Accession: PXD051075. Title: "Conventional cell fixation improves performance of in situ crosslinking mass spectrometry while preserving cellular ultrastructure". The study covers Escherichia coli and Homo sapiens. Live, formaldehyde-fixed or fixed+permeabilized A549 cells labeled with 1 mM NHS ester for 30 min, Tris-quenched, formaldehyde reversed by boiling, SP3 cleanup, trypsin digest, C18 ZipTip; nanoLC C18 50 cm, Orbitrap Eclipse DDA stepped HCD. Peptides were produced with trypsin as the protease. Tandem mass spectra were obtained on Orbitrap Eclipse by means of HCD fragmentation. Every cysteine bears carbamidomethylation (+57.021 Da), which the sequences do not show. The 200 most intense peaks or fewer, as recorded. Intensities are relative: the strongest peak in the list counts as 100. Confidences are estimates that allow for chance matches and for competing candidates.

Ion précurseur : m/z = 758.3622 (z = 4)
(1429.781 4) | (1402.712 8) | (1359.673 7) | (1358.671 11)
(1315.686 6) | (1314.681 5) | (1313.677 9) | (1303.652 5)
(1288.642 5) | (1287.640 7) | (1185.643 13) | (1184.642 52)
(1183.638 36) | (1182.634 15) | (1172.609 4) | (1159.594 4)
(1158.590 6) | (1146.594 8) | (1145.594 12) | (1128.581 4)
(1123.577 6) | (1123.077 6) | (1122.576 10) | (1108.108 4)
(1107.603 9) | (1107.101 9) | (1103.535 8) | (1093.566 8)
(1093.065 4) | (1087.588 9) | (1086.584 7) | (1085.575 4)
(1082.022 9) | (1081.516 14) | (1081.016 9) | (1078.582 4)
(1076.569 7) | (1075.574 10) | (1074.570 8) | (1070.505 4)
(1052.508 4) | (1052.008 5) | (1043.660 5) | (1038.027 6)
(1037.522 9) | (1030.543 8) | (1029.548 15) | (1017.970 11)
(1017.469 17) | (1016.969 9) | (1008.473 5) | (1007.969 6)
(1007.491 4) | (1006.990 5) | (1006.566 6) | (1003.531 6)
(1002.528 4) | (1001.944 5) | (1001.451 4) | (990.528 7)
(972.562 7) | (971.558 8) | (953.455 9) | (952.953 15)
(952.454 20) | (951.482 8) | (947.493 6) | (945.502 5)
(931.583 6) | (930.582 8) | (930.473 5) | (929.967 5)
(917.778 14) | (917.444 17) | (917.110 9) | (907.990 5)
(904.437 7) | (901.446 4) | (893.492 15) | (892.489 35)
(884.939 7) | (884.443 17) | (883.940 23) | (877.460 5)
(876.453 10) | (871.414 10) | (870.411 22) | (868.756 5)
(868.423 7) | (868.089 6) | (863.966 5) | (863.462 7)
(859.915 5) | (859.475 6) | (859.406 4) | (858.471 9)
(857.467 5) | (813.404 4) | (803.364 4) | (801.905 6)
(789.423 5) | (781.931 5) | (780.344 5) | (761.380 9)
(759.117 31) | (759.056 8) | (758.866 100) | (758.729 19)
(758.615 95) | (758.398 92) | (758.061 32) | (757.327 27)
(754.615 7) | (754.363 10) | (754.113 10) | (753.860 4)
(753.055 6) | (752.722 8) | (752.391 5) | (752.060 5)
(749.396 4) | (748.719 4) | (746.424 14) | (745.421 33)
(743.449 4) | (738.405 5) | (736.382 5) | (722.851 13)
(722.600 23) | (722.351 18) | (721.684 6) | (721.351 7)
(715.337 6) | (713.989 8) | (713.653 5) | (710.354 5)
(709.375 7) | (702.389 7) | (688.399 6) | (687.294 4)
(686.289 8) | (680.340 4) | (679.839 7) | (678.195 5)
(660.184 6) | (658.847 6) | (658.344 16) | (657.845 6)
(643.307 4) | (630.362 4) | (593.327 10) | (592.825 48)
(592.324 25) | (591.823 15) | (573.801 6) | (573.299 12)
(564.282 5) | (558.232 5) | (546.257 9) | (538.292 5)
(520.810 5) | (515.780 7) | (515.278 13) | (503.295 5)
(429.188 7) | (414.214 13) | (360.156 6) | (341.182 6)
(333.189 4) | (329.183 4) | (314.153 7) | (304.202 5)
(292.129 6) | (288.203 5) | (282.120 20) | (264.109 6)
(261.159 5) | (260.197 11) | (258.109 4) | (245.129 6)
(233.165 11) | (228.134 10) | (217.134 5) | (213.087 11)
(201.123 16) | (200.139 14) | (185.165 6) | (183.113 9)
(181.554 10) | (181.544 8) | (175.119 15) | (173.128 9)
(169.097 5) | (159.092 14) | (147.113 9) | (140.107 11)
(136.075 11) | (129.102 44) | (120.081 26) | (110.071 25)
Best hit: SGHFEQAIKEGEDMIAEEHFGSEK(+56.03)IR
Match confidence: 85%
Next best: something else (15%)
PTMs: propionylation on K24
Theoretical neutral mass: 3029.4189 Da
Share of listed intensity explained: 31%
Cleavages seen: 19 of 25
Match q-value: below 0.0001
Protein: Spectrin beta chain, non-erythrocytic 1 (SPTBN1, Q01082)
Residues: 691-716
Protein's organism: Homo sapiens
Neutral mass: 3029.420 Da
Stretches of unproven order: S1-G2, A7-I8, G11-D13, S22-K24
Assigned peaks:
110.071 H immonium
120.081 F immonium
175.119 y1+
264.109 b3-H2O+
282.120 b3+
288.203 y2+
292.129 internal FGS
360.156 internal DMI
429.188 b4+
515.278 y8++
515.780 y8++ isotope
558.232 b5+
564.282 b10++
679.839 y11++
680.340 y11++ isotope
686.289 b6+
687.294 b6+ isotope
688.399 y5+
713.653 b19+++
713.989 b19+++ isotope
722.351 y24++++
722.600 y24++++ isotope
722.851 y24++++ 2nd isotope
736.382 y12++
745.421 y6+
746.424 y6+ isotope
753.860 precursor-H2O++++
754.113 precursor-NH3++++
754.363 precursor-NH3++++ isotope
754.615 precursor-NH3++++ 2nd isotope
780.344 b14++
801.905 y13++
868.089 y22+++
868.423 y22+++ isotope
868.756 y22+++ 2nd isotope
870.411 b8+
871.414 b8+ isotope
892.489 y7+
893.492 y7+ isotope
917.110 y23+++
917.444 y23+++ isotope
917.778 y23+++ 2nd isotope
952.454 y16++
952.953 y16++ isotope
953.455 y16++ 2nd isotope
1001.451 b18++
1001.944 b18++ isotope
1007.969 y17-H2O++
1008.473 y17-H2O++ isotope
1016.969 y17++
1017.469 y17++ isotope
1017.970 y17++ 2nd isotope
1029.548 y8+
1030.543 y8+ isotope
1081.016 y18++
1081.516 y18++ isotope
1082.022 y18++ 2nd isotope
1158.590 y9+
1159.594 y9+ isotope
1287.640 y10+
1288.642 y10+ isotope
1358.671 y11+
1359.673 y11+ isotope